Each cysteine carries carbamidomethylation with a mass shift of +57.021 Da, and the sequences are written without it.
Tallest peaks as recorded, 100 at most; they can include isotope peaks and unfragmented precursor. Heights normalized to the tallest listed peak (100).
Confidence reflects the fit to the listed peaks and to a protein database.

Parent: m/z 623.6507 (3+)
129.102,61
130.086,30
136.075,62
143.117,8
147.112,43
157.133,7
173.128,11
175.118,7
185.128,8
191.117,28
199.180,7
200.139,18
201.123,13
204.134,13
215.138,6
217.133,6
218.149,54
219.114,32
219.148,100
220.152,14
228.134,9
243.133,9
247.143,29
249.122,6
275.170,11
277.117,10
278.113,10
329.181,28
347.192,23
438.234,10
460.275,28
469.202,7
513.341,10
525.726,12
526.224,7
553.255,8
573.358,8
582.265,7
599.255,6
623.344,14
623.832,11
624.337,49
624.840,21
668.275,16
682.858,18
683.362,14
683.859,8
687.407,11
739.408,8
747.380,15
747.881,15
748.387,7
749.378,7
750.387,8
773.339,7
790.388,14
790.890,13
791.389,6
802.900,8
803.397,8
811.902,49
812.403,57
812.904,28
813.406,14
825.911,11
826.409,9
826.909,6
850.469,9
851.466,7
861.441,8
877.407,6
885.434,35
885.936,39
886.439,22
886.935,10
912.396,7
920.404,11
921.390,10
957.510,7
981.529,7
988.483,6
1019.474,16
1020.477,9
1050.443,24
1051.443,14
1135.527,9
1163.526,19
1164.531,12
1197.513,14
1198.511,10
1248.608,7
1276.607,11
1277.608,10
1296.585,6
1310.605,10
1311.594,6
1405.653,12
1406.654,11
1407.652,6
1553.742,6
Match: VFEETRDAAYNIIEAK (high, 99%)
Elemental formula: C83H129N21O28; Mass error: -0.7 ppm; Explained intensity: 60%; Bond coverage: 12 of 15; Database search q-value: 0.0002; Residues the ladder does not order: T5-D7
Ion assignments: 219.15 a2, 136.08 Y immonium, 129.10 y1-18, 812.40 y14^2 13C, 218.15 y2, 811.90 y14^2, 147.11 y1, 885.94 y15^2 13C, 885.43 y15^2, 130.09 y1-17, 247.14 b2, 812.90 y14^2 13C2, 329.18 y3-18, 460.28 y4, 347.19 y3, 886.44 y15^2 13C2, 682.86 y12^2, 200.14 y2-18, 1019.47 b9, 747.88 y13^2 13C, 747.38 y13^2, 220.15 a2 13C, 813.41 y14^2 13C3, 683.36 y12^2 13C, 201.12 y2-17, 687.41 y6, 278.11 int YN, 886.94 y15^2 13C3, 277.12 int FE, 850.47 y7, 1020.48 b9 13C, 243.13 int IE, 228.13 int NI, 803.40 y14-17^2, 573.36 y5, 802.90 y14-18^2, 683.86 y12^2 13C2, 851.47 y7 13C, 748.39 y13^2 13C2, 215.14 int IE-28, 249.12 int FE-28, 1296.59 b11, 877.41 b7

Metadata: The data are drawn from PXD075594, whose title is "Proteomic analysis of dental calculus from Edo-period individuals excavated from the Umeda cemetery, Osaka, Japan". Digestion of the proteins employed trypsin. MS2 spectra: HCD, acquired on Q Exactive Plus.